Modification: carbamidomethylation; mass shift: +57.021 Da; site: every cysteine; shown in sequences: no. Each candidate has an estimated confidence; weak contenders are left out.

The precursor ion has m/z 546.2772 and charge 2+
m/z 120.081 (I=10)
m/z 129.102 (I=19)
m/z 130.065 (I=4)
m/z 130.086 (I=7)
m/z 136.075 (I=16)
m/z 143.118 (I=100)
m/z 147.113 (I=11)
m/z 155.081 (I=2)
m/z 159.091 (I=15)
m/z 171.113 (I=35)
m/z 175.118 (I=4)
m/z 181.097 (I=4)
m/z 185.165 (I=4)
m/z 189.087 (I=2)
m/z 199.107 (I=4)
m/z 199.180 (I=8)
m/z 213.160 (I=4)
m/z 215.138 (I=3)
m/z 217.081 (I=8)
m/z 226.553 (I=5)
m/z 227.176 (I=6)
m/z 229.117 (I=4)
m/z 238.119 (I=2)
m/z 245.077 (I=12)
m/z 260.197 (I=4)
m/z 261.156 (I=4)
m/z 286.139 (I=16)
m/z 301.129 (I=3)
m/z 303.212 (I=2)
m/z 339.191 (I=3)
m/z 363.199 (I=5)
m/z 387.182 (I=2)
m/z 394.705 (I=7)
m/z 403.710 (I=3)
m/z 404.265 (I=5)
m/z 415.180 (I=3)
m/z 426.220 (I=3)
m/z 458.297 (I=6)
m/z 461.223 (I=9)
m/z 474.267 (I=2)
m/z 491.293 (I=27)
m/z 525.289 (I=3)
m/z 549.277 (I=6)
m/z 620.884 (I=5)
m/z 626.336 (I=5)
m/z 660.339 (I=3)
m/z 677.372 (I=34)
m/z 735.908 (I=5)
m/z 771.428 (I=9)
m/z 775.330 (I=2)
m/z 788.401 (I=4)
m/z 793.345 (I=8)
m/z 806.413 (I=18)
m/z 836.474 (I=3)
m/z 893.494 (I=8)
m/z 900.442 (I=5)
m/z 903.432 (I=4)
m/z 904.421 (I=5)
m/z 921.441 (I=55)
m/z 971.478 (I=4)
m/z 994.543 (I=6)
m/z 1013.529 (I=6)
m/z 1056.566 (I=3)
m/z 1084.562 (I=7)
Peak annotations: 147.113 -> y1, 303.212 -> y2, 404.265 -> y3, 491.293 -> y4, 677.372 -> y5, 339.191 -> y5++, 806.413 -> y6, 403.710 -> y6++, 921.441 -> y7, 461.223 -> y7++, 171.113 -> b2, 286.139 -> b3, 415.180 -> b4, 129.102 -> y1-H2O, 130.086 -> y1-NH3, 474.267 -> y4-NH3, 660.339 -> y5-NH3, 788.401 -> y6-H2O, 394.705 -> y6-H2O++, 903.432 -> y7-H2O, 904.421 -> y7-NH3, 143.118 -> a2, 189.087 -> int(ST), 217.081 -> int(DE-CO), 229.117 -> int(ID), 245.077 -> int(DE), 159.091 -> imm W
Ranking:
1) GIDEWSTRK - high, 99%
Formula: C47H74N14O16 | Calculated mass: 1090.5407 Da | Precursor mass error: -0.8 ppm | Matched intensity: 69% | Bonds covered: 7 of 8 | Taxon: Fervidobacterium pennivorans | Cleavage: one end was not made by the enzyme | Stretches of unproven order: G1-I2

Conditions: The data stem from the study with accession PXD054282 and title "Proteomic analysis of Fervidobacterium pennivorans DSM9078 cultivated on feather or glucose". In terms of species, the sample is from Fervidobacterium pennivorans DSM 9078. The sample: strain: DSM 9078; genome: CP003260. Digested with trypsin. The measurements were made on Orbitrap Exploris 480.